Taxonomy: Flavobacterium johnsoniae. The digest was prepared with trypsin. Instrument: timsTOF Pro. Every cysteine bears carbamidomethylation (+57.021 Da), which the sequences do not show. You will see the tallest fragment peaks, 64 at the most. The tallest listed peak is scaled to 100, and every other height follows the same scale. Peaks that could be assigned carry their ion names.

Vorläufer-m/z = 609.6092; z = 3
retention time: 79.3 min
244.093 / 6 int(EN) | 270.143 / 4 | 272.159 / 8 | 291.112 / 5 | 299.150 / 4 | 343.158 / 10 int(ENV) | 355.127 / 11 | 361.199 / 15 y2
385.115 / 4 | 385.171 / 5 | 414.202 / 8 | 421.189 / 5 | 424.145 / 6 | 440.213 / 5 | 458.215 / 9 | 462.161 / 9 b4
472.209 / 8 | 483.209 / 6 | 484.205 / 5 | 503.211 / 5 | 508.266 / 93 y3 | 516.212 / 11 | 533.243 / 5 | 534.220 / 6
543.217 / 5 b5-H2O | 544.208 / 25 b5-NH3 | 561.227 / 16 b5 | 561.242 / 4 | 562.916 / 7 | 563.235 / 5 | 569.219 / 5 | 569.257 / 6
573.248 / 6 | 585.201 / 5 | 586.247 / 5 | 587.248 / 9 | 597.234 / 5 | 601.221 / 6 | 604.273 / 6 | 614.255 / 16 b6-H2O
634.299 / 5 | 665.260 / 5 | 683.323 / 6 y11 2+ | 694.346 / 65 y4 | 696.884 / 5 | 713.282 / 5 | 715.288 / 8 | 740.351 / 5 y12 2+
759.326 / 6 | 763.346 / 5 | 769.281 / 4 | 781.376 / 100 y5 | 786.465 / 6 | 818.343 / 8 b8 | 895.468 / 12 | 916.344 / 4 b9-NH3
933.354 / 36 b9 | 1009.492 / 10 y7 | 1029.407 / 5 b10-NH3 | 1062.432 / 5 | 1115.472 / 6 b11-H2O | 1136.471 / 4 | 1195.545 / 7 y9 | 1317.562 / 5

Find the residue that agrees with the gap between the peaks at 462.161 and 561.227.
The step is 99.066; valine (V) has residue mass 99.068 and matches it.

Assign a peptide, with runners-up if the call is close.
SMENVAGEDLSWFWR
Estimated probability: 0.99

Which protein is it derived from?
Peptidase M1 membrane alanine aminopeptidase domain-containing protein (SAMN05444388_104142, A0A1M5MDU4), residues 549 to 563 (shared; other genes: 1).

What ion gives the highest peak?
m/z 781.376 corresponds to y5, i.e. the last 5 residues (SWFWR), charge 1+.